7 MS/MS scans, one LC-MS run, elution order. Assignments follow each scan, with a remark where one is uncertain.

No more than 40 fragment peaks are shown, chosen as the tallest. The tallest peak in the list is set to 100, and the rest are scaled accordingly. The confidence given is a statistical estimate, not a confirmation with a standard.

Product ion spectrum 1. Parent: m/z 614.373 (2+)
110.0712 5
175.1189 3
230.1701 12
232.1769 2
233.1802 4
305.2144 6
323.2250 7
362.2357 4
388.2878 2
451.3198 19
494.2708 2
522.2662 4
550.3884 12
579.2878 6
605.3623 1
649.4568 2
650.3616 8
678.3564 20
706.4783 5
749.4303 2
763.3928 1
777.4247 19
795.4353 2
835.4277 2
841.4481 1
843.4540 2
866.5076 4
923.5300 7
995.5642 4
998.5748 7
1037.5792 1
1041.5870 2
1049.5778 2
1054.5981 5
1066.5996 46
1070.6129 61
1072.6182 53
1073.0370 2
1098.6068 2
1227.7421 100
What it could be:
1. LDHVNVVK[+304.2071]	30%
Explained peaks: 110.0712 imm. H, 305.2144 whole tag, 451.3198 y1+, 550.3884 y2+, 579.2878 b5+, 605.3623 parent-H2O++, 649.4568 y3+, 650.3616 a6+, 678.3564 b6+, 749.4303 a7+, 777.4247 b7+, 1227.7421 parent+

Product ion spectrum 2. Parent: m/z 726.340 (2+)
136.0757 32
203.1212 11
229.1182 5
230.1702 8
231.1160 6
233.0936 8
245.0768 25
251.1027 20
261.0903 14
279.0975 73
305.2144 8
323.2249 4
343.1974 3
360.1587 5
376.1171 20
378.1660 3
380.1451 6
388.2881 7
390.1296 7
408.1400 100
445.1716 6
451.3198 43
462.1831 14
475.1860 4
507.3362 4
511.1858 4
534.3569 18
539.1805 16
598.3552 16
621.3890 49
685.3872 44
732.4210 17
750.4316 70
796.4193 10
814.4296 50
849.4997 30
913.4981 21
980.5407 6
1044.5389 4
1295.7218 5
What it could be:
1. YDEMVESM[+15.9949]K[+304.2071]	99%
Explained peaks: 136.0757 imm. Y, 203.1212 MV-CO internal, 229.1182 VE internal, 231.1160 MV internal, 245.0768 DE internal, 251.1027 a2+, 261.0903 b2-H2O+, 279.0975 b2+, 305.2144 whole tag, 360.1587 EMV internal, 376.1171 DEM internal, 380.1451 a3+, 390.1296 b3-H2O+, 408.1400 b3+, 451.3198 y1+, 475.1860 DEMV internal, 511.1858 a4+, 534.3569 y2-CH4SO+, 539.1805 b4+, 598.3552 y2+, 621.3890 y3-CH4SO+, 685.3872 y3+, 750.4316 y4-CH4SO+, 796.4193 y4-H2O+, 814.4296 y4+, 849.4997 y5-CH4SO+, 913.4981 y5+, 980.5407 y6-CH4SO+, 1044.5389 y6+

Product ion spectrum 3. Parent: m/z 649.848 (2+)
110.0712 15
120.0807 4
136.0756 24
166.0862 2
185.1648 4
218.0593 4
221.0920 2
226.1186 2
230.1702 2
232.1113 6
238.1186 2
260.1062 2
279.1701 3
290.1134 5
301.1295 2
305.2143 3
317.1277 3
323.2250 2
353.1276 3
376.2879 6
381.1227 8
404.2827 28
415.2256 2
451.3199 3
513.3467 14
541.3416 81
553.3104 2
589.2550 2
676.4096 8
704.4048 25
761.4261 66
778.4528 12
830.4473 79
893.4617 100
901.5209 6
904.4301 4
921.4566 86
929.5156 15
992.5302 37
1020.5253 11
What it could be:
1. [+304.2071]-VHYGC[+57.0215]VIF	99%
Explained peaks: 110.0712 imm. H, 120.0807 imm. F, 136.0756 imm. Y, 166.0862 y1+, 218.0593 GC[+57.0215] internal, 221.0920 YG internal, 232.1113 C[+57.0215]V-CO internal, 260.1062 C[+57.0215]V internal, 279.1701 y2+, 301.1295 HY internal, 305.2143 whole tag, 317.1277 GC[+57.0215]V internal, 376.2879 a1+, 381.1227 YGC[+57.0215] internal, 404.2827 b1+, 513.3467 a2+, 541.3416 b2+, 676.4096 a3+, 704.4048 b3+, 761.4261 b4+, 893.4617 a5+, 921.4566 b5+, 992.5302 a6+, 1020.5253 b6+

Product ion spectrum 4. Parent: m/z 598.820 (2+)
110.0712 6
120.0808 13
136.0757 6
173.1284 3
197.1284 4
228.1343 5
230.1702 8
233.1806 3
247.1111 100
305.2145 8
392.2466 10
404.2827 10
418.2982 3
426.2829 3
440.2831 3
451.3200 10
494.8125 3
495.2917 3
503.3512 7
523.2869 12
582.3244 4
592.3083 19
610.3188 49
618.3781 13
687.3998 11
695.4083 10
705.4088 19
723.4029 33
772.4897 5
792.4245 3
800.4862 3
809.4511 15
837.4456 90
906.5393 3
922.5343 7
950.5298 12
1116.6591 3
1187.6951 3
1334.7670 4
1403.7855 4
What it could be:
1. [+304.2071]-SMSINLPM	99%
Explained peaks: 228.1343 IN internal, 247.1111 y2+, 305.2145 whole tag, 392.2466 b1+, 495.2917 a2+, 523.2869 b2+, 582.3244 a3+, 592.3083 b3-H2O+, 610.3188 b3+, 695.4083 a4+, 723.4029 b4+, 809.4511 a5+, 837.4456 b5+, 922.5343 a6+, 950.5298 b6+

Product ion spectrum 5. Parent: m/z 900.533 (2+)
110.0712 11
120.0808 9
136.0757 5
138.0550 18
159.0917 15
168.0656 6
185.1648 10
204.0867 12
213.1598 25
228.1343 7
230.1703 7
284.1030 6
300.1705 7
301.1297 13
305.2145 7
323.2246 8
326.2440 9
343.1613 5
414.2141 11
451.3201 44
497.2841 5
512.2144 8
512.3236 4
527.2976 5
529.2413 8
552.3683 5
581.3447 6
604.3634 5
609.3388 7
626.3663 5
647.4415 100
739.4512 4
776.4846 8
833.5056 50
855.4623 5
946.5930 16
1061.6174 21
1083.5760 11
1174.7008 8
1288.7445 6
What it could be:
1. VLIWNLDIGEPVK[+304.2071]	99%
Explained peaks: 159.0917 imm. W, 185.1648 a2+, 213.1598 b2+, 228.1343 NL internal, 300.1705 IW internal, 301.1297 WN internal, 305.2145 whole tag, 326.2440 b3+, 343.1613 NLD internal, 414.2141 IWN internal, 451.3201 y1+, 512.3236 b4+, 527.2976 LIWN internal, 529.2413 WNLD internal, 609.3388 b5-NH3+, 626.3663 b5+, 647.4415 y3+, 739.4512 b6+, 776.4846 y4+, 833.5056 y5+, 946.5930 y6+, 1061.6174 y7+, 1174.7008 y8+, 1288.7445 y9+

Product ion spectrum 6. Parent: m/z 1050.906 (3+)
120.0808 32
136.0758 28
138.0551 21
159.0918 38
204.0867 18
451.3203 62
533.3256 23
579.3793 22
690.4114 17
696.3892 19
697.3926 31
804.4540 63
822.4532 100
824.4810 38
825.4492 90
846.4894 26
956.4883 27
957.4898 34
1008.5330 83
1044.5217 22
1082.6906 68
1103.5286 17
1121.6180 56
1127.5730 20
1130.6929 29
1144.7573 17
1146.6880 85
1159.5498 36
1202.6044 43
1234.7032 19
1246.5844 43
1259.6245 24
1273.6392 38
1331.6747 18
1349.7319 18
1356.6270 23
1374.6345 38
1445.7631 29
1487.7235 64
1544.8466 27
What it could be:
1. [+304.2071]-TTSEVWLIDGLSPWDPPM[+15.9949]LIQK[+304.2071]	35%
Explained peaks: 159.0918 imm. W, 451.3203 y1+, 579.3793 y2+, 822.4532 b5+, 1008.5330 b6+, 1082.6906 y7-CH4SO+, 1121.6180 b7+, 1146.6880 y7+, 1234.7032 b8+, 1349.7319 b9+, 1544.8466 y10+

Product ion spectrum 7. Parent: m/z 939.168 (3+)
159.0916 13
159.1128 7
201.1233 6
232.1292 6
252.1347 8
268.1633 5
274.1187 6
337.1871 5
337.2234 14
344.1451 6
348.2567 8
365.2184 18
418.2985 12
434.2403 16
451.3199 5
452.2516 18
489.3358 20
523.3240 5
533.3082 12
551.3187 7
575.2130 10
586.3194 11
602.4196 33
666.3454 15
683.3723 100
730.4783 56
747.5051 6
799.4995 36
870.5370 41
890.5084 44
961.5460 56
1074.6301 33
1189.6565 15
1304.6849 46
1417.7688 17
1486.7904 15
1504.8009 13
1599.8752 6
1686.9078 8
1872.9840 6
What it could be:
1. [+304.2071]-LALQC[+57.0215]ALDDISLSWELPPGLSVN	99%
Explained peaks: 159.0916 imm. W, 201.1233 IS internal, 232.1292 y2+, 252.1347 PPG internal, 268.1633 PGL internal, 274.1187 SW internal, 344.1451 LDD internal, 365.2184 LPPG internal, 418.2985 b1+, 452.2516 PPGLS internal, 489.3358 b2+, 551.3187 PPGLSV internal, 586.3194 y6+, 602.4196 b3+, 666.3454 y7-NH3+, 683.3723 y7+, 730.4783 b4+, 890.5084 b5+, 961.5460 b6+, 1074.6301 b7+, 1189.6565 b8+, 1304.6849 b9+, 1417.7688 b10+, 1486.7904 b11-H2O+, 1504.8009 b11+, 1599.8752 b12-H2O+, 1686.9078 b13-H2O+, 1872.9840 b14-H2O+

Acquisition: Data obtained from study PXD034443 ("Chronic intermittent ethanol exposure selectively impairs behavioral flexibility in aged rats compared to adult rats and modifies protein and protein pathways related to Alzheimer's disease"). Biological source: Rattus norvegicus. Experimental condition: material: hippocampus; time: young adult (8 weeks old at start); tmt mix: ethanol gavage and water gavage rats; fraction: 8. The peptides result from digestion with trypsin. Mass spectrometer used: Q Exactive HF.